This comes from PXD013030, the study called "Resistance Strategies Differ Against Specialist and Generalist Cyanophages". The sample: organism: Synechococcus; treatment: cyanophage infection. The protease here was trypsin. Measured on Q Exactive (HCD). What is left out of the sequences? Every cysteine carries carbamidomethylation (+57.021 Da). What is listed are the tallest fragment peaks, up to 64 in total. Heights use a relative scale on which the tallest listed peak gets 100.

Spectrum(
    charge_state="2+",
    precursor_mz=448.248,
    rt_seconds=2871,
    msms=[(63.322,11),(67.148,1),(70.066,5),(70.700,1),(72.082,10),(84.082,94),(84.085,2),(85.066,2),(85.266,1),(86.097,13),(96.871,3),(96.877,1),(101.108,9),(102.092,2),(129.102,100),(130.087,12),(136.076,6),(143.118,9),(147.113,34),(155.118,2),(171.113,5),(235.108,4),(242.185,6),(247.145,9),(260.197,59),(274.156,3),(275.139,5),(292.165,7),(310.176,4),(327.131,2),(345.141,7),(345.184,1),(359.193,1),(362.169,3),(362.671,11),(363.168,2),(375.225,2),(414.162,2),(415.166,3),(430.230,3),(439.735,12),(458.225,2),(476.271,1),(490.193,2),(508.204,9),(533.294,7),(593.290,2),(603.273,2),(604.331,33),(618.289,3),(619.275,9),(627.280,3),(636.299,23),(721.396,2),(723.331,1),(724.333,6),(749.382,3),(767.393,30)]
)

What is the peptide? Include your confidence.
KYAGTDIK
Match probability: 0.99
Other candidates: none found

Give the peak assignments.
147.113 -> y1 | 260.197 -> y2 | 375.225 -> y3 | 476.271 -> y4 | 533.294 -> y5 | 604.331 -> y6 | 767.393 -> y7 | 292.165 -> b2 | 636.299 -> b6 | 749.382 -> b7 | 129.102 -> y1-H2O | 130.087 -> y1-NH3 | 242.185 -> y2-H2O | 274.156 -> b2-H2O | 275.139 -> b2-NH3 | 618.289 -> b6-H2O | 619.275 -> b6-NH3 | 101.108 -> a1 | 439.735 -> parent-NH3++ | 235.108 -> YA internal | 345.141 -> AGTD internal | 84.082 -> Imm-K-NH3 | 86.097 -> Imm-L/I | 136.076 -> Imm-Y

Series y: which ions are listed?
y1, y2, y3, y4, y5, y6 and y7.